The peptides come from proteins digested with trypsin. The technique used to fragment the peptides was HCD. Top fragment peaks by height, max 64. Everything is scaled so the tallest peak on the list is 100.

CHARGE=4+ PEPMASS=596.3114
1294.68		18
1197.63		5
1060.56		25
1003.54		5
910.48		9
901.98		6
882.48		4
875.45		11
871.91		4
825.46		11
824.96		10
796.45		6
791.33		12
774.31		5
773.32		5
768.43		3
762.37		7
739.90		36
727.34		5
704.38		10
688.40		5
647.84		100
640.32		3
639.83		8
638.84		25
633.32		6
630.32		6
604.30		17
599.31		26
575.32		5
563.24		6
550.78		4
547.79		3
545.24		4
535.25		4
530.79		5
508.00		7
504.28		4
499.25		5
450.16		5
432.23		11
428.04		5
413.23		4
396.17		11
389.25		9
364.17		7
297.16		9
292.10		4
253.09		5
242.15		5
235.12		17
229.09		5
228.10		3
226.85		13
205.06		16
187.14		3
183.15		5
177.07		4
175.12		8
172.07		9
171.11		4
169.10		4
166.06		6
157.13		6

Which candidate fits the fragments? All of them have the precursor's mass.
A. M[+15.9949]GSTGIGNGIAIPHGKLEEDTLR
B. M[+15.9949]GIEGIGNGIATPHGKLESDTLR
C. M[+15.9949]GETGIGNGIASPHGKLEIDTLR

A, peptide M[+15.9949]GSTGIGNGIAIPHGKLEEDTLR. Ion matches (b and y): 24 for A, 4 for B and 5 for C.

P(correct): 99%
Explained peaks: 171.11 internal GI, 172.07 internal GN, 175.12 y1, 177.07 a2, 205.06 b2, 228.10 b3-CH4SO, 229.09 internal GNG, 235.12 internal PH, 242.15 internal GIA, 292.10 b3, 389.25 y3, 432.23 y11+++, 450.16 b5, 499.25 b6-CH4SO, 504.28 y4, 530.79 y9++, 535.25 a6, 545.24 b6-H2O, 563.24 b6, 599.31 y10++, 633.32 y5, 638.84 y11-H2O++, 647.84 y11++, 704.38 y12++, 739.90 y13++, 762.37 y6, 773.32 b9-H2O, 774.31 b9-NH3, 791.33 b9, 796.45 y14++, 824.96 y15++, 825.46 y15++ isotope, 875.45 y7, 901.98 y17-NH3++, 910.48 y17++, 1003.54 y8, 1060.56 y9, 1197.63 y10, 1294.68 y11